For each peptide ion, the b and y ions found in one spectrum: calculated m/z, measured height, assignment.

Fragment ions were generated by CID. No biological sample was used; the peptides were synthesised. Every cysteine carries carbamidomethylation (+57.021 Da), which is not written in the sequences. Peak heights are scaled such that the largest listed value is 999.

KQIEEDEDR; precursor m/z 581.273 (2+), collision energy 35
175.119 190 y1
257.161 70 b2
290.146 430 y2
332.133 20 y5++
370.245 80 b3
372.182 10 b6++
419.188 340 y3
436.703 10 b7++
453.196 60 y7++
494.217 40 b8++
499.287 130 b4
517.225 140 y8++
534.215 270 y4
628.330 10 b5
663.258 420 y5
743.357 330 b6
792.301 689 y6
872.400 220 b7
905.385 999 y7
987.427 350 b8
1033.443 919 y8

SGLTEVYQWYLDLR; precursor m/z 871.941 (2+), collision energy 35
288.203 330 y2
359.193 40 b4
403.230 240 y3
488.235 80 b5
516.314 260 y4
587.304 220 b6
679.377 490 y5
743.372 120 y11++
750.367 130 b7
865.457 110 y6
878.425 50 b8
993.515 460 y7
1064.505 220 b9
1156.579 999 y8
1227.568 170 b10
1255.647 330 y9
1340.652 170 b11
1384.690 120 y10
1455.679 110 b12
1485.737 40 y11
1568.763 60 b13

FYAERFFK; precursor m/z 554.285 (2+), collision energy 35
294.181 70 y2
311.139 200 b2
363.700 10 y5++
382.176 70 b3
399.219 160 y6++
407.698 20 b6++
441.250 50 y3
480.751 400 y7++
511.219 60 b4
597.351 170 y4
667.320 80 b5
726.393 170 y5
797.430 999 y6
814.388 130 b6
960.494 100 y7
961.457 330 b7

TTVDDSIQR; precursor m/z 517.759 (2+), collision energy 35
175.119 90 y1
203.103 170 b2
302.171 30 b3
303.178 50 y2
417.198 999 b4
467.235 50 y8++
503.294 150 y4
532.225 30 b5
618.321 80 y5
619.257 30 b6
732.341 20 b7
733.348 799 y6
832.416 639 y7
860.400 20 b8

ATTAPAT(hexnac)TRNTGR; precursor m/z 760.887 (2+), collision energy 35
232.140 30 y2
274.140 60 b3
333.188 80 y3
345.177 100 b4
352.694 30 y6++
442.230 20 b5
447.231 380 y4
504.757 60 y7++
513.267 40 b6
588.802 999 y9++
594.796 50 b10++
603.332 50 y5
624.321 769 y10++
645.320 30 b11++
674.844 509 y11++
704.380 130 y6
725.368 250 y12++
817.394 70 b7
1008.507 70 y7
1074.543 200 b9
1079.544 30 y8
1176.597 549 y9
1188.585 80 b10
1247.634 20 y10
1289.633 50 b11
1346.655 280 b12
1348.682 50 y11

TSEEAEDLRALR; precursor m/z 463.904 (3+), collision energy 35
189.087 100 b2
314.716 430 y5++
318.130 20 b3
372.230 30 y6++
436.751 50 y7++
447.172 30 b4
472.270 130 y8++
536.791 150 y9++
601.312 999 y10++
644.828 160 y11++
762.279 50 b7

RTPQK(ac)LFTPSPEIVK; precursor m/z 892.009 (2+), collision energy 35
359.265 70 y3
457.266 30 b7++
483.267 40 b4
488.308 30 y4
507.790 40 b8++
509.284 10 y9++
556.317 20 b9++
585.361 230 y5
599.833 20 b10++
648.359 20 b11++
653.373 130 b5
672.393 50 y6
712.880 150 b12++
763.435 20 y13++
766.457 230 b6
769.445 519 y7
813.959 20 y14++
818.956 150 b14++
870.493 340 y8
913.525 480 b7
1014.573 999 b8
1017.562 110 y9
1111.626 10 b9
1130.646 70 y10
1198.658 599 b10
1295.711 20 b11
1300.751 20 y11
1424.753 340 b12
1525.862 60 y13
1537.837 290 b13
1626.910 30 y14
1636.906 180 b14

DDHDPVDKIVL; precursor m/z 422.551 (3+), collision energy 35
132.102 68 y1
231.170 27 y2
242.077 27 b4++
290.604 27 b5++
294.192 27 y5++
340.138 493 b6++
344.254 27 y3
392.252 137 y7++
397.651 55 b7++
461.699 27 b8++
472.349 41 y4
483.147 82 b4
518.295 260 y9++
567.775 821 b10++
575.809 14 y10++
580.200 123 b5
587.376 999 y5
679.268 27 b6

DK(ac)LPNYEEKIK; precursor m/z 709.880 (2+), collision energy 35
286.140 210 b2
388.292 20 y3
399.224 230 b3
510.772 40 y8++
517.334 30 y4
567.314 70 y9++
646.377 20 y5
652.366 250 y10++
773.383 10 b6
809.440 30 y6
902.425 10 b7
923.483 20 y7
1020.536 999 y8
1031.468 30 b8
1133.620 160 y9
1272.647 50 b10

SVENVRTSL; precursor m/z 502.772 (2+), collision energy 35
187.108 320 b2
219.134 70 y2
288.179 20 y5++
316.150 100 b3
320.182 100 y3
343.185 30 b6++
393.709 60 b7++
409.722 290 y7++
430.193 110 b4
437.225 549 b8++
459.256 60 y8++
476.283 649 y4
529.262 200 b5
575.351 130 y5
685.363 190 b6
689.394 380 y6
786.410 90 b7
818.437 999 y7
873.442 140 b8

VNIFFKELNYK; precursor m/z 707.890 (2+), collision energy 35
310.176 450 y2
375.221 10 b6++
397.724 20 y6++
424.219 809 y3
537.303 689 y4
544.792 60 y8++
553.306 20 b9++
621.340 20 b5
634.837 30 b10++
658.356 390 y10++
666.346 999 y5
749.434 380 b6
794.441 20 y6
878.477 220 b7
941.509 10 y7
991.561 699 b8
1088.578 180 y8
1105.604 350 b9
1268.667 230 b10

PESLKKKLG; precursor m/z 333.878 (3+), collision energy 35
189.123 50 y2
223.160 50 y4++
227.103 100 b2
278.160 20 b5++
287.208 70 y5++
314.135 150 b3
317.218 130 y3
342.208 10 b6++
343.750 40 y6++
387.266 549 y7++
406.255 170 b7++
427.219 70 b4
445.313 340 y4
451.787 999 y8++
462.797 70 b8++
555.314 20 b5
573.408 40 y5

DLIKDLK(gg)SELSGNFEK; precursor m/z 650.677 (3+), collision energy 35
229.118 200 b2
276.155 20 y2
297.648 30 y5++
341.164 10 y6++
342.202 140 b3
397.706 20 y7++
423.224 40 y3
462.227 30 y8++
470.297 100 b4
505.743 70 y9++
514.293 40 b8++
537.267 80 y4
578.814 160 b9++
585.324 450 b5
594.288 500 y5
626.812 250 y10++
635.356 390 b10++
678.872 80 b11++
681.320 999 y6
683.354 130 y11++
698.408 380 b6
707.383 30 b12++
740.868 100 y12++
764.404 30 b13++
794.404 729 y7
804.915 270 y13++
837.938 30 b14++
861.457 220 y14++
902.460 70 b15++
923.447 210 y8
940.546 140 b7
1010.479 380 y9
1027.578 30 b8
1156.621 20 b9